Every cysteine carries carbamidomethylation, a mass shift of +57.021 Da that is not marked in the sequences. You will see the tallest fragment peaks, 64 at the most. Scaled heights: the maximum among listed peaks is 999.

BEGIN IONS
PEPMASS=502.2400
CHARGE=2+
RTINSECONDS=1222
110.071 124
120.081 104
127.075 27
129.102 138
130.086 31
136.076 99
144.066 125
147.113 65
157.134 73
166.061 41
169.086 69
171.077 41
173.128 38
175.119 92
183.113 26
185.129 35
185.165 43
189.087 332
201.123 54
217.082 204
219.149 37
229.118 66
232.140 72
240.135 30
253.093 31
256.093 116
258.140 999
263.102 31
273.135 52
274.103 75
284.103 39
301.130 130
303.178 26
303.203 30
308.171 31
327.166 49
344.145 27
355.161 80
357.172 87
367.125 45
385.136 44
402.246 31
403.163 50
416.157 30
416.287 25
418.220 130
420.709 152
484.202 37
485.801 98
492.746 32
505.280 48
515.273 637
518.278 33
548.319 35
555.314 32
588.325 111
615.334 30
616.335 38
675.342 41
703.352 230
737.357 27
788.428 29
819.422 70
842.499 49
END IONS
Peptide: YHDWVAGR (99%)
Modified residues: none
Formula: C46H62N14O12
Precursor mass error: -1.7 ppm
Share of listed intensity explained: 20%
Bond coverage: 7 of 7
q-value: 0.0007
Source protein: Tricorn protease homolog (OHA16_26760, A0ABZ1U509)
Taxon: Kitasatospora purpeofusca
Observed mass: 1002.465 Da
Order not shown by the fragments: none
Fragment matches: 175.119 [y1 +R] | 232.140 [y2 +G] | 303.178 [y3 +A] | 402.246 [y4 +V] | 588.325 [y5 +W] | 703.352 [y6 +D] | 420.709 [y7++ +H] | 301.130 [b2 +YH] | 416.157 [b3 +D] | 273.135 [a2] | 110.071 [Imm-H] | 136.076 [Imm-Y]

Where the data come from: Digestion enzyme: trypsin. For these measurements the instrument was Orbitrap Exploris 480 and fragmentation was done by HCD.